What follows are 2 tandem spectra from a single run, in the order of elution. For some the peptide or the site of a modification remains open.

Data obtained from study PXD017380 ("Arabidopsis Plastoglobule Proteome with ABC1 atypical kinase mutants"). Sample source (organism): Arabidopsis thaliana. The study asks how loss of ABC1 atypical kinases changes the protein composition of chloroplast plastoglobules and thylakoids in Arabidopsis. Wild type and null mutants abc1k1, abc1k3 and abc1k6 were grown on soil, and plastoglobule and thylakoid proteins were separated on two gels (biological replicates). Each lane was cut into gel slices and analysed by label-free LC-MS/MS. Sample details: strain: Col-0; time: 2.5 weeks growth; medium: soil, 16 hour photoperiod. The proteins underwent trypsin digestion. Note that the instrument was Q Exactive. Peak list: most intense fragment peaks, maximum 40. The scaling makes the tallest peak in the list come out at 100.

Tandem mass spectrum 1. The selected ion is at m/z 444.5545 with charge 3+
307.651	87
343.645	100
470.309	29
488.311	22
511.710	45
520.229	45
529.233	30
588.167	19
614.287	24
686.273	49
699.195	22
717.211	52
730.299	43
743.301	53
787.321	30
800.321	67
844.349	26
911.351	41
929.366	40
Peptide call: none found

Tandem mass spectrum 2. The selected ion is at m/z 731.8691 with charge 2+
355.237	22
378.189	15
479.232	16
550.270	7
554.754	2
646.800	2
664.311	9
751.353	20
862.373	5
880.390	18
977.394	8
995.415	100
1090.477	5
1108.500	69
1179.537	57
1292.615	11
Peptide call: GILAIDESNATC[Propionamide]GK (likely)
Fragment annotation:
- 995.415: y9
- 1108.500: y10
- 1179.537: y11
- 355.237: b4
- 751.353: y7
- 880.390: y8
- 479.232: y4
- 1292.615: y12
- 664.311: y6
- 977.394: y9-H2O
- 550.270: y5
- 862.373: y8-H2O
- 554.754: y10^2